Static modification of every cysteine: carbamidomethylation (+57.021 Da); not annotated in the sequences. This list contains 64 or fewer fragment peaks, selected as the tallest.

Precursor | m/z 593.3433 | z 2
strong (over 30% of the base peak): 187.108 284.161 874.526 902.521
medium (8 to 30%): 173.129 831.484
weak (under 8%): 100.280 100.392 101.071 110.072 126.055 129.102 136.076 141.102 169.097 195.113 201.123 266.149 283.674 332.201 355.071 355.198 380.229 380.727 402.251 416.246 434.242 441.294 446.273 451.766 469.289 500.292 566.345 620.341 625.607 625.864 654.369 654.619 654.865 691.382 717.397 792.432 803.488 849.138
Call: GLRAAPPPAAPPA 99%
Mods: none
Elemental formula: C54H88N16O14
Monoisotopic mass: 1184.6666 Da
Mass error: +4.6 ppm
Matched intensity: 86%
Bonds covered: 7 of 12
Protein match: AP-2 complex subunit alpha-1 (AP2A1, O95782)
Species: Homo sapiens
Precursor neutral mass: 1184.672 Da
Cleavage: one end was not made by the enzyme
Fragment matches: 284.16 y3, 902.52 b10, 874.53 a10, 187.11 y2, 831.48 b9, 332.20 b7 2+, 416.25 b9 2+, 380.73 b8 2+, 469.29 b5, 169.10 y2-H2O, 451.77 b10 2+, 803.49 a9, 195.11 int(PP), 283.67 b6 2+, 355.20 y4, 434.24 int(PPPAA), 717.40 y8, 620.34 y7, 266.15 y3-H2O, 566.35 b6, 500.29 b11 2+, 441.29 a5

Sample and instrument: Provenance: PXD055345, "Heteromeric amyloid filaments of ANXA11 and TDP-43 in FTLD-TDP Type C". The sample material stems from Homo sapiens. Sample details: material: prefrontal cortex, sarkosyl-insoluble filament extract; clinical group: FTLD-TDP type C; extract: sarkosyl-insoluble, chymotrypsin digest; fraction: 3. Peptides were generated by digestion with chymotrypsin. Spectra were acquired by HCD fragmentation; the instrument was Q Exactive Plus.